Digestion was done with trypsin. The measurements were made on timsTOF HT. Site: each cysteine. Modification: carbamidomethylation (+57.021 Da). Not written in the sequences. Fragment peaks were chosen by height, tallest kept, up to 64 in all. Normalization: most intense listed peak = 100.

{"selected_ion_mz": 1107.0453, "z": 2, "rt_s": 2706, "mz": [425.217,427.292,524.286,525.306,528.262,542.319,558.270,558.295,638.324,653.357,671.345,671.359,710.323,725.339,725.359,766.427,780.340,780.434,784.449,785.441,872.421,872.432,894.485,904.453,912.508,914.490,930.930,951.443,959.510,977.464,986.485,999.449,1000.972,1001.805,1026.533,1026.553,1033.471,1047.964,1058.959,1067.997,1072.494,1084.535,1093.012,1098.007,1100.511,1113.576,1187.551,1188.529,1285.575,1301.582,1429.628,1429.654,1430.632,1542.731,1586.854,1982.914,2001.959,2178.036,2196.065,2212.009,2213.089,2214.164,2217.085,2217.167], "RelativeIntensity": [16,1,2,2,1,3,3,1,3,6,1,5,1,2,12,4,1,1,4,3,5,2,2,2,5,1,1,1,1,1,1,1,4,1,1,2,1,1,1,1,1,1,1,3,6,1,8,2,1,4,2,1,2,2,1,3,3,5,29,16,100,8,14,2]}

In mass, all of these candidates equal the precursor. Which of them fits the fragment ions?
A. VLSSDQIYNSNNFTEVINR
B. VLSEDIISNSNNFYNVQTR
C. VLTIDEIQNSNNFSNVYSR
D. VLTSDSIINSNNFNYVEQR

Choose C, VLTIDEIQNSNNFSNVYSR. The matched b and y ions number 1 for A, 1 for B, 19 for C and 1 for D.

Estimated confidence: confident, 99%
Ions assigned: {"y3": 425.217, "b4": 427.292, "y4": 524.286, "b5": 542.319, "y5": 638.324, "b6-H2O": 653.357, "b6": 671.359, "y6": 725.359, "b7-H2O": 766.427, "b7": 784.449, "y7": 872.421, "b8-H2O": 894.485, "b8": 912.508, "y8": 986.485, "y17^2": 1000.972, "b9": 1026.553, "y9": 1100.511, "b10": 1113.576, "y10": 1187.551, "y11": 1301.582, "y12": 1429.654, "y13": 1542.731, "y17-H2O": 1982.914, "precursor": 2213.089}